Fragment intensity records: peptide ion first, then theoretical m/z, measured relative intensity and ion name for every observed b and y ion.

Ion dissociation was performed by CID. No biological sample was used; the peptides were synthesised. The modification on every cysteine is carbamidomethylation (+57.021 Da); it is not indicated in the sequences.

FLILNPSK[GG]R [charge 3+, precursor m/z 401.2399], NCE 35
175.119[1] = y1
261.160[22] = b2
301.174[16] = y4^2
358.196[5] = y5^2
374.244[4] = b3
414.738[9] = y6^2
417.257[4] = y2
471.280[100] = y7^2
487.328[2] = b4
504.289[2] = y3
527.822[7] = y8^2
601.371[10] = b5
715.385[5] = y5

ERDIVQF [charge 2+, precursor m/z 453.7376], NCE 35
166.086[100] = y1
294.145[69] = y2
307.169[10] = b5^2
371.198[66] = b6^2
389.216[14] = y6^2
393.213[3] = y3
514.262[3] = b4
613.330[24] = b5
741.389[34] = b6

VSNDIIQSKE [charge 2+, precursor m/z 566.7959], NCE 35
187.108[12] = b2
276.155[19] = y2
301.151[3] = b3
359.211[2] = y6^2
363.187[67] = y3
416.178[23] = b4
416.724[8] = y7^2
473.746[24] = y8^2
491.246[87] = y4
493.269[18] = b9^2
517.262[13] = y9^2
529.262[81] = b5
604.330[100] = y5
642.346[61] = b6
717.414[33] = y6
770.404[46] = b7
832.441[24] = y7
857.436[15] = b8
946.484[53] = y8
985.531[48] = b9
1033.516[19] = y9

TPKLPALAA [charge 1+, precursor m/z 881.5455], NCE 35
327.203[5] = b3
440.287[40] = b4
442.266[30] = y5
537.340[2] = b5
555.350[16] = y6
608.377[10] = b6
683.445[77] = y7
721.461[79] = b7
780.498[2] = y8
792.498[100] = b8

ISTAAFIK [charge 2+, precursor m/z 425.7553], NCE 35
201.123[36] = b2
407.265[12] = y3
478.302[12] = y4
549.340[32] = y5
650.387[100] = y6
737.419[40] = y7